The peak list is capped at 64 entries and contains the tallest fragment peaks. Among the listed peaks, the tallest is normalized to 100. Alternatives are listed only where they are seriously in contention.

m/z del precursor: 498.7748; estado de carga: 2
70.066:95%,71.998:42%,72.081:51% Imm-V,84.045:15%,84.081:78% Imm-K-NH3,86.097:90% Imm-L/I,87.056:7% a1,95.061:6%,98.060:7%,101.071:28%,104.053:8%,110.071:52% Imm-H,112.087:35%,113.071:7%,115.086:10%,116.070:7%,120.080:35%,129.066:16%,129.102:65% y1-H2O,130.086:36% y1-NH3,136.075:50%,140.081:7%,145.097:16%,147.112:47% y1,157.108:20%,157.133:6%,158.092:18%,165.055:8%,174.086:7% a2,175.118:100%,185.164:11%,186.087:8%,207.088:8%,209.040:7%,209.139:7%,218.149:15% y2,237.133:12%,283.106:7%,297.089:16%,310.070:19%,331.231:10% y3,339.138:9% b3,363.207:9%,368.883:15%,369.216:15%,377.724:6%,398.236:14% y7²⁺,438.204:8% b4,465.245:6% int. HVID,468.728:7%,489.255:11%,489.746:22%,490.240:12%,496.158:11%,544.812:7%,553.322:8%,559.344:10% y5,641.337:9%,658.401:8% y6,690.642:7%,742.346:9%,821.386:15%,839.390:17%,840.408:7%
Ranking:
1. NSHVIDLAK - 99%
Modified residues: none; Monoisotopic mass: 995.5400 Da; Precursor mass error: -5.0 ppm; Bonds covered: 6 of 8; Protein: Putative 2-deoxycytidine 5-triphosphate deaminase (NITMOv2_4080, A0A0K2GHY9); Protein positions: 238-246; Neutral mass: 995.535 Da; Residues the ladder does not order: N1-S2, I5-D6

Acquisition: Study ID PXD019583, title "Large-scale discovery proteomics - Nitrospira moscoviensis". Material from Nitrospira moscoviensis was analysed. Sample details: run type: fraction series; strain: M-1; genome: NZ_CP011801.1; material: cells; medium: NOB mineral salts medium with nitrite; setting: membrane bioreactor, steady state; extract: soluble protein fraction, high pH reversed-phase fractionated; fraction: high pH fraction 3. Proteins were digested with trypsin. Note that the instrument was Q Exactive.